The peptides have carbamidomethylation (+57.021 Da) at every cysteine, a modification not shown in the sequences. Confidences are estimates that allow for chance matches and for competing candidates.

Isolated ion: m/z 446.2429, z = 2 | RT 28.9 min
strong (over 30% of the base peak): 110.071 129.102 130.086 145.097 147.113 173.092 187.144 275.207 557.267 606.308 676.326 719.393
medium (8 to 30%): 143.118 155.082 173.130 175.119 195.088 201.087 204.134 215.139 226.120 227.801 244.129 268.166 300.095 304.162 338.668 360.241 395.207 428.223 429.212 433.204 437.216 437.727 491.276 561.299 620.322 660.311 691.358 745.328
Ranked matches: {"ATLSEDKK": "almost certain, 99%"}
Elemental formula: C37H66N10O15
Mass error: +0.4 ppm
Bond coverage: 4 of 7
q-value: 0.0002
Source protein: Complex I assembly factor ACAD9, mitochondrial (Acad9, Q8JZN5)
Position in protein: 200-207
Measured neutral mass: 890.471 Da
Residues whose order the peaks leave open: A1-T2, S4-D6
Labelled peaks:
y1 +K 147.113
y2 +K 275.207
y5 +SED 606.308
y6 +L 719.393
b2 +AT 173.092
y1-H2O 129.102
y1-NH3 130.086
b2-H2O 155.082
b3-H2O 268.166
a2 145.097
prec-NH3++ 437.727

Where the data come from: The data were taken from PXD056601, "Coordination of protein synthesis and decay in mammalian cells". Species of origin: Mus musculus. Proteins were digested with trypsin. How were the spectra acquired? On Orbitrap Exploris 480, using HCD.